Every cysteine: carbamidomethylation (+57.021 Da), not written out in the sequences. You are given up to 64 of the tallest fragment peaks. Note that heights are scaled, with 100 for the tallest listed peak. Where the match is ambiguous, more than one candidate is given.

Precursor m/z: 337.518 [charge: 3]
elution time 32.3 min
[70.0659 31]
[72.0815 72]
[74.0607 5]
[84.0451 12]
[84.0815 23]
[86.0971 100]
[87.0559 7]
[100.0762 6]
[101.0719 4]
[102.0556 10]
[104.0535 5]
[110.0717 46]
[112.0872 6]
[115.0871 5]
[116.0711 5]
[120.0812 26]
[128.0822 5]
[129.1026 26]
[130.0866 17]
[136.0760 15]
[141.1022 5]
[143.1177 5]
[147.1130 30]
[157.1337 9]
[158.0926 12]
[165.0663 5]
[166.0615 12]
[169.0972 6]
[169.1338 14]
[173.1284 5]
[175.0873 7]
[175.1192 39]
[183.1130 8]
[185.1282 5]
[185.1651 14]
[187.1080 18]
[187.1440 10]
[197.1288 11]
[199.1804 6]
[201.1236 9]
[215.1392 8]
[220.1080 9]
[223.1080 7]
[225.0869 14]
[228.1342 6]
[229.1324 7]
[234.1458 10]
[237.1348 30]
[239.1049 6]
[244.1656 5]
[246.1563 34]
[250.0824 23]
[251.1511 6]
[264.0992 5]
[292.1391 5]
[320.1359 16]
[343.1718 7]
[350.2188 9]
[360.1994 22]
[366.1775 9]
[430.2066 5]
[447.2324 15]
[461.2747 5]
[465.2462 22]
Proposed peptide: VHLDVSNAR
Match confidence: 99%
PTMs: none
Chemical formula: C42H71N15O14
Calculated mass: 1009.5305 Da
Bond coverage: 7 of 8
From protein: VWFA domain-containing protein (CELE_T14B4.3, Q22482)
Location: 174-182
Taxon: Caenorhabditis elegans
Residues the ladder does not order: V1-H2
Identified fragments:
[70.0659 31] <?>
[72.0815 72] <immonium V>
[74.0607 5] <?>
[84.0451 12] <?>
[84.0815 23] <?>
[86.0971 100] <immonium L/I>
[87.0559 7] <immonium N>
[100.0762 6] <?>
[101.0719 4] <?>
[102.0556 10] <?>
[104.0535 5] <?>
[110.0717 46] <immonium H>
[112.0872 6] <immonium R-NH3>
[115.0871 5] <?>
[116.0711 5] <?>
[120.0812 26] <?>
[128.0822 5] <?>
[129.1026 26] <?>
[130.0866 17] <?>
[136.0760 15] <?>
[141.1022 5] <?>
[143.1177 5] <?>
[147.1130 30] <?>
[157.1337 9] <?>
[158.0926 12] <y1-NH3>
[165.0663 5] <?>
[166.0615 12] <?>
[169.0972 6] <int(VS-H2O)>
[169.1338 14] <?>
[173.1284 5] <?>
[175.0873 7] <?>
[175.1192 39] <y1>
[183.1130 8] <?>
[185.1282 5] <?>
[185.1651 14] <?>
[187.1080 18] <int(VS)>
[187.1440 10] <?>
[197.1288 11] <?>
[199.1804 6] <?>
[201.1236 9] <?>
[215.1392 8] <?>
[220.1080 9] <?>
[223.1080 7] <?>
[225.0869 14] <?>
[228.1342 6] <?>
[229.1324 7] <y2-NH3>
[234.1458 10] <?>
[237.1348 30] <b2>
[239.1049 6] <?>
[244.1656 5] <?>
[246.1563 34] <y2>
[250.0824 23] <?>
[251.1511 6] <int(HL)>
[264.0992 5] <?>
[292.1391 5] <?>
[320.1359 16] <?>
[343.1718 7] <y3-NH3>
[350.2188 9] <b3>
[360.1994 22] <y3>
[366.1775 9] <int(HLD)>
[430.2066 5] <y4-NH3>
[447.2324 15] <y4>
[461.2747 5] <?>
[465.2462 22] <b4>

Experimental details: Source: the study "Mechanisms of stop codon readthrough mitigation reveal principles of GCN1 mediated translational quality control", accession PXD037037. Organisms in this study: Caenorhabditis elegans and Homo sapiens. The digestion used trypsin. Instrument used: Q Exactive HF. Fragmentation used: HCD.